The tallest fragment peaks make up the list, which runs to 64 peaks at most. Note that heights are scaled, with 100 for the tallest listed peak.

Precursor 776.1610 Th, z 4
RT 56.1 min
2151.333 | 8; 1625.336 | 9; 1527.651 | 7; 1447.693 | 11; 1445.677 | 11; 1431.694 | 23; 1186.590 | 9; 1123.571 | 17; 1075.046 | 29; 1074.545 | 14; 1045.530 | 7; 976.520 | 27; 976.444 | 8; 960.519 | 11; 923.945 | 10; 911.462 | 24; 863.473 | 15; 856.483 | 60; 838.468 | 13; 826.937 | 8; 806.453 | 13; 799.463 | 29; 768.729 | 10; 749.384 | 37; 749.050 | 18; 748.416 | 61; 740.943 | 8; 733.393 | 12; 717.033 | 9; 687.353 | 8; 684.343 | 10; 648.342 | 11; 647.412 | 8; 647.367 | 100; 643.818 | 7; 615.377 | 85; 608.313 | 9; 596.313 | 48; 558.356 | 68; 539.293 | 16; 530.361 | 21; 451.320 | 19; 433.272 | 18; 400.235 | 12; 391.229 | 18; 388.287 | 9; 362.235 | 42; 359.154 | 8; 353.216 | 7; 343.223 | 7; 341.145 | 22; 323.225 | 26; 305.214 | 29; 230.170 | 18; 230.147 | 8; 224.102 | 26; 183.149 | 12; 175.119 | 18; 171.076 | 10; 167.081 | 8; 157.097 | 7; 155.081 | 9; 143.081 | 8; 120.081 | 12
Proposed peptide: [TMTpro]-GPVGPSGPP[Oxidation]GK[TMTpro]DGTSGH[Oxidation]P[Oxidation]GPIGPP[Oxidation]GPR
Posterior probability: 0.40
Fragment annotation:
| m/z | ion |
|---|---|
| 615.377 | b4 |
| 558.356 | b3 |
| 856.483 | b7 |
| 596.313 | y6 |
| 362.235 | b1 |
| 749.384 | y20^3 |
| 1075.046 | y19^2 |
| 799.463 | b6 |
| 305.214 | tag ion |
| 976.520 | y10 |
| 1431.694 | y15 |
| 530.361 | a3 |
| 175.119 | y1 |
| 1123.571 | y20^2 |
| 539.293 | y5 |
| 863.473 | y9 |
| 838.468 | b7-H2O |
| 806.453 | y8 |
| 171.076 | internal P[Oxidation]G |
| 155.081 | internal GP |
| 717.033 | y19^3 |
| 1186.590 | y12 |
| 143.081 | internal P[Oxidation]G-CO |
| 157.097 | internal VG |

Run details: The analysed material came from Homo sapiens. Digested with trypsin. MS2 spectra: HCD, acquired on Orbitrap Exploris 480.